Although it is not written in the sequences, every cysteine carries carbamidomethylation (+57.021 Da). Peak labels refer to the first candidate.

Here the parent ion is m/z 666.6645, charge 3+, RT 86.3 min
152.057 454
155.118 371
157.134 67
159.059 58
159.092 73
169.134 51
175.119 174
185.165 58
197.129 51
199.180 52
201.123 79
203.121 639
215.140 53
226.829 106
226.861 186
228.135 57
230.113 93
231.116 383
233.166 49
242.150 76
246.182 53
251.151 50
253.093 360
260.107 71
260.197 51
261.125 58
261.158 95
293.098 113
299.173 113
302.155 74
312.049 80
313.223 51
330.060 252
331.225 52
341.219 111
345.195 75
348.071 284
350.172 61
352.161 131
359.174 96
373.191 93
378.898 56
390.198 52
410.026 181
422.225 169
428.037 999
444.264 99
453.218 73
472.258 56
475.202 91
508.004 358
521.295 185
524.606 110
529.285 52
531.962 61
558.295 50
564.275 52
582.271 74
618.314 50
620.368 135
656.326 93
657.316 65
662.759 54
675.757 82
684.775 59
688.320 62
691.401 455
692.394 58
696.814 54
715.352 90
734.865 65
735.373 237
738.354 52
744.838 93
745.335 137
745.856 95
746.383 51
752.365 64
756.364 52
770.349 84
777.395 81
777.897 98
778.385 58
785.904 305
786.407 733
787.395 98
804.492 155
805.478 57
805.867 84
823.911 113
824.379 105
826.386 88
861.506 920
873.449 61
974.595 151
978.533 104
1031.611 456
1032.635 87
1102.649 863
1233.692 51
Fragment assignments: 253.093 b2 | 352.161 b3 | 823.911 y16++ | 978.533 y10 | 805.867 b15++ | 770.349 b14++ | 752.365 b7 | 873.449 y17++ | 696.814 b13++ | 246.182 y2 | 558.295 y11++
Leading candidate: DHVTLGEMHSGLDFAAAVK (confidence 0.90)
Monoisotopic mass: 1996.9677 Da
Bond coverage: 9 of 18
From protein: Serine--tRNA ligase (serS, P0A8L3)
Residues: 138-156
Species: Escherichia coli
Observed mass: 1996.972 Da
Probable second peptide in the scan: VMAGLGIAVVSTSK/2 at m/z 666.88, with 231.116 b2 | 302.155 b3 | 359.174 b4 | 422.225 y4 | 472.258 b5 | 521.295 y5 | 691.401 y7 | 861.506 y9 | 1031.611 y11 | 1102.649 y12 | 1233.692 y13

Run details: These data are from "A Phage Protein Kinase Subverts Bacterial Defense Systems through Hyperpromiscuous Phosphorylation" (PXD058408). The sample was prepared from Escherichia coli. The sample: material: cells. Peptides were generated by digestion with trypsin. Dissociation method: HCD.